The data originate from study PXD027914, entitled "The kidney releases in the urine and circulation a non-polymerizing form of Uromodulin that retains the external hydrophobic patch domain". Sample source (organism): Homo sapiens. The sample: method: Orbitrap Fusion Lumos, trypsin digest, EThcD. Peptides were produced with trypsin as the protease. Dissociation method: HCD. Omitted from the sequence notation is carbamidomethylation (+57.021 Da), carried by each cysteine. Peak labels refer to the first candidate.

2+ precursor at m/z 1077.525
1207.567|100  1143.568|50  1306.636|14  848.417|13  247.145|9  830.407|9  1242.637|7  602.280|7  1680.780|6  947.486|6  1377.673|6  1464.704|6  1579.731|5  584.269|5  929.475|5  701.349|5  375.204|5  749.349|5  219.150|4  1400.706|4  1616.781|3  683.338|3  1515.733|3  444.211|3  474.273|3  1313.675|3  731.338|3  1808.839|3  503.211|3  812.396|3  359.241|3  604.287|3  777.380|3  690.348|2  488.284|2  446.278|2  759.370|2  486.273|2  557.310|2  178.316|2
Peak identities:
359.241 y(3) +LAR
488.284 y(4) +E
1207.567 y(10)
604.287 y(10)(2+)
1306.636 y(11) +V
1377.673 y(12) +A
1464.704 y(13) +S
1579.731 y(14) +D
1680.780 y(15) +T
1808.839 y(17) +GA
247.145 b(2) +VF
474.273 b(5) +VGA
690.348 b(7) +TD
777.380 b(8) +S
848.417 b(9) +A
947.486 b(10) +V
1143.568 y(10)-CH4SO
1242.637 y(11)-CH4SO
1313.675 y(12)-CH4SO
1400.706 y(13)-CH4SO
1515.733 y(14)-CH4SO
1616.781 y(15)-CH4SO
557.310 b(6)-H2O
759.370 b(8)-H2O
830.407 b(9)-H2O
929.475 b(10)-H2O
219.150 a(2)
446.278 a(5)
375.204 int. FVGA
Leading candidate: VFVGATDSAVPCAM[Oxidation]MLELAR, 0.55; alternatively VFVGATDSAVPCAMM[Oxidation]LELAR, 0.45
These differ only in where the modification sits.
Source protein: Glutaminyl-peptide cyclotransferase (QPCT, Q16769)
Protein's organism: Homo sapiens
Measured neutral mass: 2153.035 Da